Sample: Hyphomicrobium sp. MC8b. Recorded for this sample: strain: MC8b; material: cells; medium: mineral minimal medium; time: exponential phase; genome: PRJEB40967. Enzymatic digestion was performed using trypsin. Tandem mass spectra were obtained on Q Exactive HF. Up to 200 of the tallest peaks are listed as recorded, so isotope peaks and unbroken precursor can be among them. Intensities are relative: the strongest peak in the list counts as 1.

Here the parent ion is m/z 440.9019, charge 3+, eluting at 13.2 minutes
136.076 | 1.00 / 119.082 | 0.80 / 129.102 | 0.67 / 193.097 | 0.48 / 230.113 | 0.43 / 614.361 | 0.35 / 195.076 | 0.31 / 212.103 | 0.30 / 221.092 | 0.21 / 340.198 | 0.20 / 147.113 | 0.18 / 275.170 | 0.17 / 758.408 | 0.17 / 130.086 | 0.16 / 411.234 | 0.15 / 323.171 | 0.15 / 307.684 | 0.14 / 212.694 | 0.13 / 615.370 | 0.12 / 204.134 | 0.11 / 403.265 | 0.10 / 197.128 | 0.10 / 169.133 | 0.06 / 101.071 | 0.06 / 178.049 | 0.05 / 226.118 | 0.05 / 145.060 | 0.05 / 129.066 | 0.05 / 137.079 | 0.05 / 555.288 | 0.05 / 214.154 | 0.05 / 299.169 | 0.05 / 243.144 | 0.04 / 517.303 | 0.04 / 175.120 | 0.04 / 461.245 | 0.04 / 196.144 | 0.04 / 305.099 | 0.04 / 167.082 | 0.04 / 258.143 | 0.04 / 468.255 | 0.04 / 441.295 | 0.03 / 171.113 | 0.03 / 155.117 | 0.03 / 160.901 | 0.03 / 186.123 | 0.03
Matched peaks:
immonium Q 101.071
int AG 129.066
y1-H2O 129.102
y1-NH3 130.086
immonium Y 136.076
immonium Y iso1 137.079
int GS 145.060
y1 147.113
int IG 171.113
y2-H2O 186.123
int GY-CO 193.097
y2 204.134
b2-H2O 212.103
int GY 221.092
b2 230.113
int NK 243.144
y3-NH3 258.143
y3 275.170
y6-NH3++ 299.169
y6++ 307.684
int PNK 340.198
y4 403.265
int PNKA 411.234
y9++ 461.245
int PNKAG 468.255
y5 517.303
y6 614.361
y6 iso1 615.370
y8 758.408
Peptide matches:
1. TQIGYGSPNKAGK (confident, 99%)
Molecular formula: C57H93N17O19; Precursor mass error: +0.4 ppm; Intensity explained: 73%